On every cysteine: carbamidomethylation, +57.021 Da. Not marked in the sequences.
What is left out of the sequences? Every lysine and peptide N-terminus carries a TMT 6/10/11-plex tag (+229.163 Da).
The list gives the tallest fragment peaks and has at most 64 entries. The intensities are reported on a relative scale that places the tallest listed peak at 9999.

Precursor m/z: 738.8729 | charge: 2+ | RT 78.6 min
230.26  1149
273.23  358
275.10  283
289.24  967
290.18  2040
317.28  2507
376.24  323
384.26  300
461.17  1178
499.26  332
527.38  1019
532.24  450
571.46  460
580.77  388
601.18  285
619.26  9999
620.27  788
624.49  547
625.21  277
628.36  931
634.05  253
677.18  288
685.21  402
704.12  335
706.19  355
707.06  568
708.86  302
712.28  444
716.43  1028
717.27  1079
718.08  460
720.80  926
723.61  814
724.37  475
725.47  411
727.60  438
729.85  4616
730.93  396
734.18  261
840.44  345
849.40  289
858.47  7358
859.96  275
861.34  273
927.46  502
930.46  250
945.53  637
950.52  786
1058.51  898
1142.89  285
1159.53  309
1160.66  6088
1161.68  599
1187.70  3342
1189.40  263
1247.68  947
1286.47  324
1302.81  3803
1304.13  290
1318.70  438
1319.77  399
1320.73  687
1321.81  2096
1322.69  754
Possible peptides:
1. SPLTDDSLEDR (0.99)
Mods: only the fixed ones
Chemical formula: C58[13C]4H102N15[15N]O25
Monoisotopic mass: 1475.7307 Da
Precursor mass error: +0.4 ppm
Intensity explained: 72%
Bonds covered: 8 of 10
From protein: Exocyst complex component Sec8 (PAPYR_999, A0ABQ8UZY6)
Position in protein: 885-895
Protein's organism: Paratrimastix pyriformis
Neutral mass: 1475.731 Da
Peak assignments:
y2 290.18
y4 532.24
y5 619.26
y7 849.40
y8 950.52
y10 1160.66
b1 317.28
b3 527.38
b4 628.36
b6 858.47
b7 945.53
b8 1058.51
b9 1187.70
b10 1302.81
y2-NH3 273.23
y6-H2O 716.43
y6-NH3 717.27
b6-H2O 840.44
b7-H2O 927.46
a1 289.24
a3 499.26
prec-H2O(2+) 729.85
y5 iso1 620.27
y6-NH3 iso1 718.08
y10 iso1 1161.68

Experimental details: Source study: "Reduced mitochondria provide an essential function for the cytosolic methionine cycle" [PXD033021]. The sample was prepared from Paratrimastix pyriformis. Experimental condition: material: cells; tmt channels: differential centrifugation subcellular fractions (LOPIT). Cleavage enzyme: trypsin. The instrument in this experiment was Orbitrap Fusion; ions were fragmented by CID. Fragment tolerance: 0.5 m/z.